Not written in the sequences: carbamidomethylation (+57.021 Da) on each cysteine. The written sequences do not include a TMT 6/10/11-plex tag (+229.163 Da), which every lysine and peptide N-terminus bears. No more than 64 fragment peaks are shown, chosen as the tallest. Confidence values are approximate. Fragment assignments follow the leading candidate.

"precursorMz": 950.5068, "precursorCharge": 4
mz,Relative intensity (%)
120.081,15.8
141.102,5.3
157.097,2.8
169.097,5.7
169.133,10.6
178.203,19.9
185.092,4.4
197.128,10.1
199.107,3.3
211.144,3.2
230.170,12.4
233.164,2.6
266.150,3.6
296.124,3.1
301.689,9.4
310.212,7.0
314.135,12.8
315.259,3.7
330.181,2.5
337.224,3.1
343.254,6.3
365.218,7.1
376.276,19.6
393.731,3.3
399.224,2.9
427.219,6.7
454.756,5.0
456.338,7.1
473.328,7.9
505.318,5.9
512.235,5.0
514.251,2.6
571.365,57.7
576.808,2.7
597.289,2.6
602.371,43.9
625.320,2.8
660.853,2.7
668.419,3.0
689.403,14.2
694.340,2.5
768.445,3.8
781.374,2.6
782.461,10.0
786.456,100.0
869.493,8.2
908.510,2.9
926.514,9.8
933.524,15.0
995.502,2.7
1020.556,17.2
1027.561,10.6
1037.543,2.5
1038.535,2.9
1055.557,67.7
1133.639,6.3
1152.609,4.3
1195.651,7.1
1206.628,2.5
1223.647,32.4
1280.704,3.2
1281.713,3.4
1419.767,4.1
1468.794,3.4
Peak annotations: y5 (786.46); b8 (1055.56); b3 (571.37); y3 (602.37); b10 (1223.65); y1 (376.28); y7 (1020.56); immonium F (120.08); y6 (933.52); y4 (689.40); int PTD (314.14); whole tag (230.17); int PV-CO (169.13); a8 (1027.56); int PV (197.13); b5 (782.46); b7 (926.51); y3++ (301.69); b6 (869.49); a10 (1195.65); b2 (456.34); int PAPV (365.22); int PVL (310.21); int PTDL (427.22); b1 (343.25); y8 (1133.64); y2 (505.32); int PA (169.10); int PA-CO (141.10); int PTPTD (512.24); int SP (185.09); b9 (1152.61); b12 (1419.77); y5-H2O (768.45); a1 (315.26); int PAP (266.15); y11 (1468.79); y9 M+1 (1281.71); int PT (199.11); y5++ (393.73); y9 (1280.70); int PTD-H2O (296.12); b4 (668.42); b8-NH3 (1038.54); b7-H2O (908.51); int SP-CO (157.10); int PTPTDL (625.32); int PTDLS (514.25); b8-H2O (1037.54); b10-NH3 (1206.63)
What it could be:
#1 ILDPNSGEPAPVLSSPTPTDLSTFLSFPSPEK, probability 99%
Calculated mass: 3798.0021 Da
Matched intensity: 91%
Backbone bonds with an ion: 21 of 31
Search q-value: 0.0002
Taxon: Mus musculus
Residues the ladder does not order: P11-V12, L13-L21, S22-T23

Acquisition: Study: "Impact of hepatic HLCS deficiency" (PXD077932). The sample material stems from Mus musculus. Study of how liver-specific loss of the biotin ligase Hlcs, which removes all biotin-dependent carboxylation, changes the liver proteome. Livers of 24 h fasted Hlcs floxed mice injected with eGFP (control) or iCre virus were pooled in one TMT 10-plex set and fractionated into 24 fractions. Peptides were produced with trypsin as the protease. Acquisition details: instrument Orbitrap Fusion Lumos, fragmentation HCD.